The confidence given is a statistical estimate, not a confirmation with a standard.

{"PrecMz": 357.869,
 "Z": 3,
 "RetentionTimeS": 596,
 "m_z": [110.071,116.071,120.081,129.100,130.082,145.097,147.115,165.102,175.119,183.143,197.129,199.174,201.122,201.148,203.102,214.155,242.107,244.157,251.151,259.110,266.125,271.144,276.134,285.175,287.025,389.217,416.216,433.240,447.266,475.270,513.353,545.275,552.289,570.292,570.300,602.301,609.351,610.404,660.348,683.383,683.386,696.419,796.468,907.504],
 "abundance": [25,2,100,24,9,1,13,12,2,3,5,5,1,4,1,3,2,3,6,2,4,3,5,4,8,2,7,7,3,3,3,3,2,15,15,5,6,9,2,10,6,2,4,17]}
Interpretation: FQLIHQGTK, 0.50; FQLLHQGTK, 0.50
These differ only by I and L, which have the same mass.
Measured neutral mass: 1070.585 Da
Assignments (first sequence):
  110.071 immonium H
  116.071 y2-17^2+
  120.081 immonium F
  147.115 y1
  251.151 int(IH)
  259.110 b2-17
  266.125 int(HQ)
  276.134 b2
  389.217 b3
  416.216 y4-17
  433.240 y4
  552.289 y5-18
  570.300 y5
  683.383 y6
  796.468 y7
  907.504 y8-17

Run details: Protein cleavage by trypsin.